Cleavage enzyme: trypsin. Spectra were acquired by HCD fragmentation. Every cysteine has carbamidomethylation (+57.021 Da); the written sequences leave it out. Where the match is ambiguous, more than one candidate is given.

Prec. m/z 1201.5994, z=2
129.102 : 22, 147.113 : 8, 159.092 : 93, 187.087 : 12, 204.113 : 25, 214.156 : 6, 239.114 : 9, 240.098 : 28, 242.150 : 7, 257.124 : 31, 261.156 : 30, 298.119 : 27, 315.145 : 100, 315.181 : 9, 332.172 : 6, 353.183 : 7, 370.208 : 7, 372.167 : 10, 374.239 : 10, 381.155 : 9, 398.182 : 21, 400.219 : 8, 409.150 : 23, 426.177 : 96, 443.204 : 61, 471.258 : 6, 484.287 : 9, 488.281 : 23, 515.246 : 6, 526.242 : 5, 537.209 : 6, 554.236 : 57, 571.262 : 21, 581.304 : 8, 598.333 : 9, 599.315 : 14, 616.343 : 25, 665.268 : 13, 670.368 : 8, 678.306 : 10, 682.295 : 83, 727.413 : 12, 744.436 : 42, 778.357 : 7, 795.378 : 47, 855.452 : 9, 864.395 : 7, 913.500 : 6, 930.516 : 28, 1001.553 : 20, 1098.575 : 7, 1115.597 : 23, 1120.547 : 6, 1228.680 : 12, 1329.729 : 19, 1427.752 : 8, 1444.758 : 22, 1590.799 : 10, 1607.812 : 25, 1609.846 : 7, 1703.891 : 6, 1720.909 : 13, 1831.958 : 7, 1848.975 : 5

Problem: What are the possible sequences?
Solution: (pyro)-QQWQQLYDTLNAWKQNLNK
Certainty: 99%

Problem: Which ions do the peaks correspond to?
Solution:
- 129.102: y1-H2O
- 147.113: y1
- 159.092: imm W
- 214.156: QL-CO internal
- 240.098: b2
- 242.150: QL internal
- 257.124: QQ internal
- 261.156: y2
- 315.145: QW internal
- 315.181: WK internal
- 370.208: QQL internal
- 372.167: NAW internal
- 374.239: y3
- 398.182: a3
- 400.219: TLNA internal
- 409.150: b3-NH3
- 426.177: b3
- 443.204: QWQ internal
- 471.258: y4-NH3
- 484.287: KQNL internal
- 488.281: y4
- 526.242: a4
- 537.209: b4-NH3
- 554.236: b4
- 571.262: QWQQ internal
- 599.315: y5-NH3
- 616.343: y5
- 665.268: b5-NH3
- 682.295: b5
- 727.413: y6-NH3
- 744.436: y6
- 778.357: b6-NH3
- 795.378: b6
- 930.516: y7
- 1001.553: y8
- 1098.575: y9-NH3
- 1115.597: y9
- 1228.680: y10
- 1329.729: y11
- 1444.758: y12
- 1590.799: y13-NH3
- 1607.812: y13
- 1703.891: y14-NH3
- 1720.909: y14
- 1848.975: y15

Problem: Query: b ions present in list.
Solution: b2, b3, b4, b5 and b6.

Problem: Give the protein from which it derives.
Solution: Eukaryotic translation initiation factor 3 subunit M (EIF3M, Q7L2H7), residues 345 to 363.